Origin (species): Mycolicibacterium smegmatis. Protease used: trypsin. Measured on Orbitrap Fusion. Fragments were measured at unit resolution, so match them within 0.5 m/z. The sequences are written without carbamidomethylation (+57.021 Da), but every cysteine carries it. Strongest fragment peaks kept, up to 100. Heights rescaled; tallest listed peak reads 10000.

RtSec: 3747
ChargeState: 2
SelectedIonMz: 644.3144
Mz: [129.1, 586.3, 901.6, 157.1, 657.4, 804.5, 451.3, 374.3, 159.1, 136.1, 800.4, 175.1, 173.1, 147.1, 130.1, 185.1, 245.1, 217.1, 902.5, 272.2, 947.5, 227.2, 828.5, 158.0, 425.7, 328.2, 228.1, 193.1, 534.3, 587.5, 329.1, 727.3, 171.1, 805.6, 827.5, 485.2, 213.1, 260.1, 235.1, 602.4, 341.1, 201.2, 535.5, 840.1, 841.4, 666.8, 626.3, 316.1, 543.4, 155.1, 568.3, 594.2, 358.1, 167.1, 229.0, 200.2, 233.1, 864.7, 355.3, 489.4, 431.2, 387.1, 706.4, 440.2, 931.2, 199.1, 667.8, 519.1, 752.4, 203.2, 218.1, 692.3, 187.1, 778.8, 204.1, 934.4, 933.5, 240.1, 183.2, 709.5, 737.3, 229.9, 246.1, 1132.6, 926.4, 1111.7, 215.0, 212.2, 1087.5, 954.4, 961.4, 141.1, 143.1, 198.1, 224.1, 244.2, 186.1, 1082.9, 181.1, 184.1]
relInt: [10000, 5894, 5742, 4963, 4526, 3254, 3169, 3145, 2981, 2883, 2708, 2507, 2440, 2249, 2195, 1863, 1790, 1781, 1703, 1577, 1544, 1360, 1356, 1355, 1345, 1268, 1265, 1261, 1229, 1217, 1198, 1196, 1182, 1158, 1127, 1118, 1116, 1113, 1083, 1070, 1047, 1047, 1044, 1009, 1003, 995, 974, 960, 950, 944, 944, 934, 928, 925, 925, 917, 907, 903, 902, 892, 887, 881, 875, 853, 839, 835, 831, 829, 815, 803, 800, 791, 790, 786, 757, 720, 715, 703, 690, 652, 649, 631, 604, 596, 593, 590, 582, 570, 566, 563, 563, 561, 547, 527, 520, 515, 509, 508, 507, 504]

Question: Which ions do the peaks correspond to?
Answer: a2 129.1, y6 586.3, y9 901.6, b2 157.1, y7 657.4, y8 804.5, y9 2+ 451.3, y4 374.3, y1 147.1, y9 isotope 902.5, b3 272.2, y6 isotope 587.5, y8 isotope 805.6, y2 260.1, y6-H2O 568.3, y5 489.4, b4 387.1, b10-NH3 954.4, a3 244.2

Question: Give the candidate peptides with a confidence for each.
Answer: GVDDPFAPDGGLK
Est. probability: 0.95

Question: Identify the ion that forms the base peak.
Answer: The signal at m/z 129.1 is annotated a2: the first 2 residues (GV), charge 1+, minus CO.

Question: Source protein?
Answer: Phosphogluconate dehydratase (edd, A0QP89), residues 412 to 424.

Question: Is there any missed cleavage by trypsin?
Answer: No, none.